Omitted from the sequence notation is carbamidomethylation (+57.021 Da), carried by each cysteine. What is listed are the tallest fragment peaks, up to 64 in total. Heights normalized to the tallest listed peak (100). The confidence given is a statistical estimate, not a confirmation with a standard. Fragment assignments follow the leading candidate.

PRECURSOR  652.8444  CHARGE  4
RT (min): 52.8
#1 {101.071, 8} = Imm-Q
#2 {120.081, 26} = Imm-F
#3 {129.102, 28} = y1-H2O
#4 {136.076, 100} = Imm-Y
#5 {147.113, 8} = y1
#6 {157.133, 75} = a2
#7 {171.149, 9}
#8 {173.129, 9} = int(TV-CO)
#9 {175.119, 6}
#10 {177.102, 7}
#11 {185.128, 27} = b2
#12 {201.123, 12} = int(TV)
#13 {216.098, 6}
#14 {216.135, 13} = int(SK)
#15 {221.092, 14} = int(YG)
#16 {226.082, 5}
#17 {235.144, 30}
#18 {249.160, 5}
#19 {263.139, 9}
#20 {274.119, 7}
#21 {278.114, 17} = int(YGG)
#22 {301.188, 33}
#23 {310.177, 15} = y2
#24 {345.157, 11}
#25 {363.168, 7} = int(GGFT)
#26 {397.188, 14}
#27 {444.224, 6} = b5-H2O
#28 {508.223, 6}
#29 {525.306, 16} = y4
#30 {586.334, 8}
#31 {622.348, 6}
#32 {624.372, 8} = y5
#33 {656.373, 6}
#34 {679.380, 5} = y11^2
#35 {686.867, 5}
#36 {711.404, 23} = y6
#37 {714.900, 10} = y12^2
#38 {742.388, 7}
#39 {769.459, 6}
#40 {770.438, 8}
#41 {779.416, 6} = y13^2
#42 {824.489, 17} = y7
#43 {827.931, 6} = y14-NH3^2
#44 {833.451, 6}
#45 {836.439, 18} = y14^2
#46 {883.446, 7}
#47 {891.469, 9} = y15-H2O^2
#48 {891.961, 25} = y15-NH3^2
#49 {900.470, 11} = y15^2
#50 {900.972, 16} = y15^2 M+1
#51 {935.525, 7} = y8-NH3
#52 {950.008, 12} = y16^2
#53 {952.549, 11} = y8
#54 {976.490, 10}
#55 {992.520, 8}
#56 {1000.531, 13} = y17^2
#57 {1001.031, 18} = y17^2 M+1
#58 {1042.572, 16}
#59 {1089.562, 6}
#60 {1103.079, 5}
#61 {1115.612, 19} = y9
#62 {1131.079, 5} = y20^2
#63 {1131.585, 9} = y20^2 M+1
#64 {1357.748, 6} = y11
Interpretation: ALYGGFTVQNEANKYQLSVSKYK
Match probability: 0.90
Theoretical neutral mass: 2607.3333 Da | Mass error: +5.8 ppm | Intensity explained: 72% | Taxon: Zalophus californianus | Observed mass: 2607.348 Da

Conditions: Species sampled: Zalophus californianus. The proteins underwent trypsin digestion. The instrument was Orbitrap Fusion Lumos.